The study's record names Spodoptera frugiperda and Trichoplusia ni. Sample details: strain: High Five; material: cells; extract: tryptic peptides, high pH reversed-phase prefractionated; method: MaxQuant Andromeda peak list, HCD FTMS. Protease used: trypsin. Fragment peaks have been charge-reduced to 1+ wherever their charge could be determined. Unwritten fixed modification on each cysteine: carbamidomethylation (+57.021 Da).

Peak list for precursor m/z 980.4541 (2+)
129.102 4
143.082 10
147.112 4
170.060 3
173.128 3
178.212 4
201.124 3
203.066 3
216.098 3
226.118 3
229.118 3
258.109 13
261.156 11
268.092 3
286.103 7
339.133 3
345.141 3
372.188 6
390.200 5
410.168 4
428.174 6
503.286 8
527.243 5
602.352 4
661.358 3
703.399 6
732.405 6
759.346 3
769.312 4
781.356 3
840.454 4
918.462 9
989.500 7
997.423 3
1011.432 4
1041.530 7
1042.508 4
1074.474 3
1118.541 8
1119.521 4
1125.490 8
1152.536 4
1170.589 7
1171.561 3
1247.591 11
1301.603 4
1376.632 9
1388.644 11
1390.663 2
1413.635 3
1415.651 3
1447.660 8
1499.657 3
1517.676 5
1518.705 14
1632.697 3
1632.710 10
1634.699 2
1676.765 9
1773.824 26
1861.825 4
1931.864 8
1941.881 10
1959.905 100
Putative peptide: WPGTAAEEEAGEAGLQSTR
Reliability: almost certain
Next best: n/a
Precursor mass error: -1.7 ppm | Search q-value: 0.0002 | Organism: Trichoplusia ni | Measured neutral mass: 1958.894 Da | Order not shown by the fragments: G3-T4, G11-E12, G14-R19
Peak assignments: {"y6": 661.358, "y7": 732.405, "y9": 918.462, "y10": 989.500, "y11": 1118.541, "y12": 1247.591, "y13": 1376.632, "y14": 1447.660, "y15": 1518.705, "y17": 1676.765, "y18": 1773.824, "prec": 1959.905, "EAG internal": 258.109, "PGTAAE internal": 527.243}